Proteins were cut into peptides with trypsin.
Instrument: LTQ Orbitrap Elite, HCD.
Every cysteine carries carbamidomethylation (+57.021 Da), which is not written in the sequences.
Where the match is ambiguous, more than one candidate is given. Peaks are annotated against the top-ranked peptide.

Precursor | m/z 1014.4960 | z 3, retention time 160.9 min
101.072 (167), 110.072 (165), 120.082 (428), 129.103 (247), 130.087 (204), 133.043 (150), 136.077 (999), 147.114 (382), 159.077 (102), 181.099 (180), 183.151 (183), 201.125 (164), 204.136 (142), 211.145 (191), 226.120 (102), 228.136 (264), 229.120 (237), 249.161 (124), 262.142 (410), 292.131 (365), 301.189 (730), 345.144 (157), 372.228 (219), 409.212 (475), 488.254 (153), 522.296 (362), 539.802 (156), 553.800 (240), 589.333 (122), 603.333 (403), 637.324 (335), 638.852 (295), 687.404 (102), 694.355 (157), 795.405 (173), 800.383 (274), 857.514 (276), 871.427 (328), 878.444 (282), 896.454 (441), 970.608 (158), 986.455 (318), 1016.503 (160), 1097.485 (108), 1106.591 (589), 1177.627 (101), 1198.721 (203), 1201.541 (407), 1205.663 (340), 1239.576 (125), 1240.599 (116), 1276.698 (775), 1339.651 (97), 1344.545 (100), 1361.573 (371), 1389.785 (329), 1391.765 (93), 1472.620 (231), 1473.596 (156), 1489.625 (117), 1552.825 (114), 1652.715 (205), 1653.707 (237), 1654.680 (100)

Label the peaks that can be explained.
[(101.072, "imm Q"), (110.072, "imm H"), (120.082, "imm F"), (129.103, "y(1)-H2O"), (130.087, "y(1)-NH3"), (133.043, "imm C(cam)"), (136.077, "imm Y"), (147.114, "y(1)"), (159.077, "b(2)"), (183.151, "int PL-CO"), (201.125, "int DI-CO"), (211.145, "int PL"), (229.120, "int DI"), (262.142, "y(2)"), (292.131, "int YQ"), (345.144, "b(4)"), (409.212, "y(3)"), (488.254, "b(10)-H2O(2+)"), (522.296, "y(4)"), (553.800, "b(11)(2+)"), (603.333, "b(12)(2+)"), (637.324, "y(5)"), (638.852, "b(13)(2+)"), (694.355, "b(7)"), (795.405, "b(8)"), (800.383, "y(6)"), (871.427, "y(7)"), (878.444, "b(9)-H2O"), (896.454, "b(9)"), (986.455, "y(8)"), (1097.485, "y(9)-NH3"), (1106.591, "b(11)"), (1201.541, "y(10)"), (1205.663, "b(12)"), (1276.698, "b(13)"), (1344.545, "y(11)-NH3"), (1361.573, "y(11)"), (1389.785, "b(14)"), (1472.620, "y(12)-NH3"), (1489.625, "y(12)"), (1652.715, "y(13)"), (1653.707, "y(13) iso1")]

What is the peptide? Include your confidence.
ASADIVHTTPLVAIYQCSQDAYDLFDK (confidence 0.99)

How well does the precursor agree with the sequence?
The computed m/z is 1014.4902; the error is therefore +5.7 ppm.

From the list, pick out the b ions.
b2, b4, b7, b8, b9, b11, b12, b13 and b14.